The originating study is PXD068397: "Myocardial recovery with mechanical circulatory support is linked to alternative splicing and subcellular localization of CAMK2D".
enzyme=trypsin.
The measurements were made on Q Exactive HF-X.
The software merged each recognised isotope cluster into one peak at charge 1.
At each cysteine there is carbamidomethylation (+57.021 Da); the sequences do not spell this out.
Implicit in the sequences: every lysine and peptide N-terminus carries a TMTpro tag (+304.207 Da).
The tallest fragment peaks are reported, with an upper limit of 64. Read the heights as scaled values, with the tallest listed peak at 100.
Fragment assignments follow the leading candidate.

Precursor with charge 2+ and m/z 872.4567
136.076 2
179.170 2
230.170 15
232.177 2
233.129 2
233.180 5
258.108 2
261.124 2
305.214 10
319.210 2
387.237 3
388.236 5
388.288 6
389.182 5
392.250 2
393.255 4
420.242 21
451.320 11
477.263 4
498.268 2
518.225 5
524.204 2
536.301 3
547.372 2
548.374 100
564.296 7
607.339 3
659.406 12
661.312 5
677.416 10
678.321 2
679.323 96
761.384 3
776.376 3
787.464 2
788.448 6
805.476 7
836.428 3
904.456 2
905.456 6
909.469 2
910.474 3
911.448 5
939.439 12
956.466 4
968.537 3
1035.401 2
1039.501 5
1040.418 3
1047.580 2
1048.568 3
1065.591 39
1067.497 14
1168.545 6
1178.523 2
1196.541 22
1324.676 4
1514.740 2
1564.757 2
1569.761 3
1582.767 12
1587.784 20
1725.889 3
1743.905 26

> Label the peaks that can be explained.
451.320 → y1
548.374 → y2
677.416 → y3
805.476 → y4
968.537 → y5
1065.591 → y6
1324.676 → y9
420.242 → b1
477.263 → b2
564.296 → b3
679.323 → b4
776.376 → b5
939.439 → b6
1067.497 → b7
1196.541 → b8
659.406 → y3-H2O
787.464 → y4-H2O
788.448 → y4-NH3
1047.580 → y6-H2O
1048.568 → y6-NH3
661.312 → b4-H2O
1178.523 → b8-H2O
392.250 → a1
536.301 → a3
911.448 → a6
1039.501 → a7
1168.545 → a8
1743.905 → precursor
233.129 → PY-CO internal
258.108 → QE internal
261.124 → PY internal
389.182 → PYQ internal
518.225 → PYQE internal
136.076 → immonium Y
305.214 → tag ion

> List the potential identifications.
DGSDPYQEPK
Probability: 99%

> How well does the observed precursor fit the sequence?
Against the calculated m/z of 872.4559, the error is +0.9 ppm.

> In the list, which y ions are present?
y1, y2, y3, y4, y5, y6 and y9.

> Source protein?
Ethanolamine-phosphate cytidylyltransferase (PCYT2, Q99447), residues 317 to 326.